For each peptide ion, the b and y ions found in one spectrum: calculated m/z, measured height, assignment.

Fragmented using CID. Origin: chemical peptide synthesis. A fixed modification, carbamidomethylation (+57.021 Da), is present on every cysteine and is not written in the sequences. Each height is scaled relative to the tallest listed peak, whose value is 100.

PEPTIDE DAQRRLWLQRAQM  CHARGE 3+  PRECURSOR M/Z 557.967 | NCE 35
314.17,2% (b(5)^2)
463.75,2% (b(7)^2)
471.23,3% (b(4))
505.26,2% (y(4))
520.29,100% (b(8)^2)
584.32,3% (b(9)^2)
601.33,2% (y(9)^2)
633.31,6% (y(5))
662.37,2% (b(10)^2)
697.89,4% (b(11)^2)
746.40,5% (y(6))
761.92,2% (b(12)^2)
932.48,2% (y(7))
1045.56,1% (y(8))

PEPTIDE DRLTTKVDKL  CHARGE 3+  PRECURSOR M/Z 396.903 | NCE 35
130.60,2% (y(2)^2)
132.10,9% (y(1))
237.65,5% (y(4)^2)
243.64,3% (b(4)^2)
260.20,9% (y(2))
272.14,4% (b(2))
294.16,2% (b(5)^2)
301.70,7% (y(5)^2)
358.21,2% (b(6)^2)
375.22,17% (y(3))
385.22,100% (b(3))
407.74,8% (b(7)^2)
459.29,3% (y(8)^2)
465.26,37% (b(8)^2)
474.29,49% (y(4))
486.27,12% (b(4))
529.30,92% (b(9)^2)
537.34,2% (y(9)^2)
587.31,28% (b(5))
602.39,6% (y(5))
703.43,1% (y(6))
715.41,8% (b(6))
814.48,5% (b(7))
929.51,7% (b(8))

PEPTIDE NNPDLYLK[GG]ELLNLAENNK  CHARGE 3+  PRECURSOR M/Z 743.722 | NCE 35
229.09,8% (b(2))
261.16,2% (y(2))
326.15,1% (b(3))
375.20,5% (y(3))
401.71,1% (y(7)^2)
441.17,2% (b(4))
458.25,2% (y(8)^2)
504.24,11% (y(4))
514.79,1% (y(9)^2)
536.77,6% (b(8)^2)
554.26,3% (b(5))
575.28,26% (y(5))
579.31,2% (y(10)^2)
601.30,2% (b(9)^2)
657.84,3% (b(10)^2)
688.36,11% (y(6))
700.38,14% (y(11)^2)
714.38,3% (b(11)^2)
717.32,7% (b(6))
756.92,3% (y(12)^2)
771.40,2% (b(12)^2)
802.41,20% (y(7))
827.94,4% (b(13)^2)
830.40,7% (b(7))
838.45,13% (y(13)^2)
863.46,3% (b(14)^2)
895.00,5% (y(14)^2)
915.49,10% (y(8))
927.98,3% (b(15)^2)
952.51,8% (y(15)^2)
985.00,3% (b(16)^2)
1001.04,100% (y(16)^2)
1028.57,2% (y(9))
1042.03,3% (b(17)^2)
1058.06,2% (y(17)^2)
1072.54,2% (b(8))
1157.62,2% (y(10))
1201.58,1% (b(9))
1427.75,1% (b(11))

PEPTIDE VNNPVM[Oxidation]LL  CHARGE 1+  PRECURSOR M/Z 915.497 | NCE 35
392.22,4% (y(3))
425.21,2% (b(4))
491.29,3% (y(4))
524.28,10% (b(5))
588.34,49% (y(5))
671.32,30% (b(6))
702.39,25% (y(6))
784.40,100% (b(7))
816.43,2% (y(7))

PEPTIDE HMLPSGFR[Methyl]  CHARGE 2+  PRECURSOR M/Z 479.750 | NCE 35
189.13,3% (y(1))
240.63,5% (y(4)^2)
269.11,60% (b(2))
289.16,2% (y(5)^2)
345.70,3% (y(6)^2)
382.19,29% (b(3))
393.22,1% (y(3))
577.31,92% (y(5))
690.39,100% (y(6))
770.37,3% (b(7))
821.43,28% (y(7))

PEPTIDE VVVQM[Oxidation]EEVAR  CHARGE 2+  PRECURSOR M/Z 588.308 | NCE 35
175.12,2% (y(1))
199.14,11% (b(2))
246.16,8% (y(2))
298.21,5% (b(3))
345.22,9% (y(3))
426.27,3% (b(4))
439.71,11% (y(7)^2)
474.27,7% (y(4))
489.24,100% (y(8)^2)
538.77,8% (y(9)^2)
573.31,5% (b(5))
603.31,11% (y(5))
702.35,2% (b(6))
750.35,24% (y(6))
831.39,6% (b(7))
878.40,31% (y(7))
930.46,6% (b(8))
977.47,35% (y(8))
1001.50,6% (b(9))

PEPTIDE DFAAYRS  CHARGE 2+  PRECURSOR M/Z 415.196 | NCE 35
262.15,4% (y(2))
263.10,64% (b(2))
284.15,2% (y(5)^2)
334.14,33% (b(3))
357.68,3% (y(6)^2)
362.67,20% (b(6)^2)
405.18,36% (b(4))
425.21,42% (y(3))
496.25,44% (y(4))
567.29,100% (y(5))
568.24,29% (b(5))
724.34,9% (b(6))

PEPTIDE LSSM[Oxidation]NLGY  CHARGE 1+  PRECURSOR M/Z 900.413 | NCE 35
435.19,7% (b(4))
466.23,4% (y(4))
549.23,31% (b(5))
613.27,7% (y(5))
662.32,74% (b(6))
700.30,26% (y(6))
719.34,100% (b(7))
787.33,5% (y(7))

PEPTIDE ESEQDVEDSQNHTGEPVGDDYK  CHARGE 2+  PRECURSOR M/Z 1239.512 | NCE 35
425.20,16% (y(3))
540.23,3% (y(4))
589.21,1% (b(5))
597.25,24% (y(5))
688.28,8% (b(6))
696.32,4% (y(6))
773.84,5% (y(14)^2)
793.37,100% (y(7))
817.32,6% (b(7))
831.36,4% (y(15)^2)
895.88,3% (y(16)^2)
922.42,5% (y(8))
932.35,17% (b(8))
945.41,32% (y(17)^2)
979.44,32% (y(9))
1002.92,11% (y(18)^2)
1019.38,4% (b(9))
1027.41,2% (b(19)^2)
1066.95,7% (y(19)^2)
1080.48,37% (y(10))
1084.93,8% (b(20)^2)
1131.48,12% (y(20)^2)
1147.44,3% (b(10))
1166.46,5% (b(21)^2)
1174.99,14% (y(21)^2)
1217.54,17% (y(11))
1261.48,2% (b(11))
1331.59,18% (y(12))
1398.54,13% (b(12))
1459.64,4% (y(13))
1499.59,20% (b(13))
1546.68,87% (y(14))
1556.61,8% (b(14))
1661.70,27% (y(15))
1685.65,70% (b(15))
1790.75,19% (y(16))
1881.77,16% (b(17))
1889.81,11% (y(17))
1938.79,4% (b(18))